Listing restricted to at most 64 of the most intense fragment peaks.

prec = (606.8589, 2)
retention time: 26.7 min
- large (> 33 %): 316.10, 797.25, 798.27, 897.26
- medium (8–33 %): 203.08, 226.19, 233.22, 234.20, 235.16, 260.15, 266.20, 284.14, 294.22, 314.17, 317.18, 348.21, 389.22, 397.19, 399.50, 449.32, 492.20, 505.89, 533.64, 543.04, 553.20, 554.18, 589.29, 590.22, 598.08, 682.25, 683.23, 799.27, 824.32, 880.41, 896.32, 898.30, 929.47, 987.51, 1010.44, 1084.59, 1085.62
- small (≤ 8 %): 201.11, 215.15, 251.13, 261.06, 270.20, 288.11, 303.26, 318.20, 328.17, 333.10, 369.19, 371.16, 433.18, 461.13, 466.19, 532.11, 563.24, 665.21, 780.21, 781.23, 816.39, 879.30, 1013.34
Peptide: KPYSALGVLHK, probability 0.99
Mods: none | Theoretical neutral mass: 1211.7026 Da | Precursor error: +0.5 ppm | Backbone bonds with an ion: 7 of 10 | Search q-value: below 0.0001 | Organism: Bacillus subtilis | Precursor neutral mass: 1211.703 Da
Ions assigned:
ion	m/z
b2	226.19
y2-18	266.20
y2	284.14
y7^2	369.19
b3-18	371.16
b3	389.22
y3	397.19
y10^2	543.04
y5	553.20
prec-18^2	598.08
b8	816.39
y8	824.32
b9	929.47
y9	987.51
y10	1084.59
y10 13C	1085.62

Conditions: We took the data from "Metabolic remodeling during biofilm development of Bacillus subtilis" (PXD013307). The biological source of the sample is Bacillus subtilis subsp. subtilis NCIB 3610 = ATCC 6051 = DSM 10. Experimental condition: strain: NCIB 3610; material: pellicle biofilm cells; time: 32 h. The proteins had been digested by trypsin. Acquired with HCD fragmentation. Fragment masses are of low resolution, good to about 0.5 m/z.